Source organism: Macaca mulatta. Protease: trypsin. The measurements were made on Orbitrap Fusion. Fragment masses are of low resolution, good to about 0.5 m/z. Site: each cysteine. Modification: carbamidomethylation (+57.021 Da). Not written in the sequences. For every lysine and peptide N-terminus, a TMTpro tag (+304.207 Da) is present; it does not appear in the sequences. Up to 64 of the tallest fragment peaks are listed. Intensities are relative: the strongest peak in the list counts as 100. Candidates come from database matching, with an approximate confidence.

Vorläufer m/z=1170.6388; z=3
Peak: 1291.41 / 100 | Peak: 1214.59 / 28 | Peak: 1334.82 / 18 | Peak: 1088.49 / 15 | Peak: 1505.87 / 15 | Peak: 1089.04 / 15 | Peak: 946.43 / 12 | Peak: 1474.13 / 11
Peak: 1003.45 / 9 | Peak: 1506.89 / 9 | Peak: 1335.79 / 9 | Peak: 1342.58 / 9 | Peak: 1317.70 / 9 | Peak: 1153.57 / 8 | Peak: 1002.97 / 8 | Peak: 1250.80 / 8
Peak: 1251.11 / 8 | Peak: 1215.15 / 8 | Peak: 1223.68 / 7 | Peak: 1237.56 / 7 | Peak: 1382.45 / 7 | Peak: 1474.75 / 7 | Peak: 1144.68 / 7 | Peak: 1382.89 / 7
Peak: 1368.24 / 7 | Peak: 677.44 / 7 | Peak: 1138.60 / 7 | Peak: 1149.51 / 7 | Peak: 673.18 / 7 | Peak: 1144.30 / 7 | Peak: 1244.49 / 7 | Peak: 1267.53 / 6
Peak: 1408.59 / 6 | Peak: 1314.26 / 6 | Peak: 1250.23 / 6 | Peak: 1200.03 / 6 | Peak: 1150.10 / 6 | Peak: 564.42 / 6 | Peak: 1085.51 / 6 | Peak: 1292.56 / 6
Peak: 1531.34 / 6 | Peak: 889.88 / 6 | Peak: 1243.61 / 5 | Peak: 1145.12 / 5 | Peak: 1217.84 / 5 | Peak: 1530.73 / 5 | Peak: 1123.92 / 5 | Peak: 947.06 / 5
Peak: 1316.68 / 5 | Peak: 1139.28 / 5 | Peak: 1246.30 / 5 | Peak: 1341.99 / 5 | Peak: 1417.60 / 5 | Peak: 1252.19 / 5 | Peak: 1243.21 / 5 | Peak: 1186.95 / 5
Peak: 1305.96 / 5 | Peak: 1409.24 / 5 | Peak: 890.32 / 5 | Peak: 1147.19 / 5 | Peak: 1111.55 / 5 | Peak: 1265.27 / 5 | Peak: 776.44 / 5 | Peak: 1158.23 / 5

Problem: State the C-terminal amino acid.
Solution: K, that is, lysine.

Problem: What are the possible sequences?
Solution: ENFLHMSVQSDDALLGNPVNFTVILK, firm, 99%

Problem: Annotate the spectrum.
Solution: 1334.82 [y9], 1088.49 [b17++], 1505.87 [y11], 946.43 [b14++], 1474.13 [b24++], 1003.45 [b15++], 1506.89 [y11 M+1], 1335.79 [y9 M+1], 677.44 [y3], 1138.60 [y7], 564.42 [y2], 889.88 [b13++], 1243.61 [b20++], 1217.84 [y20++], 776.44 [y4]

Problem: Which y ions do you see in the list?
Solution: y2, y3, y4, y7, y9, y11 and y20.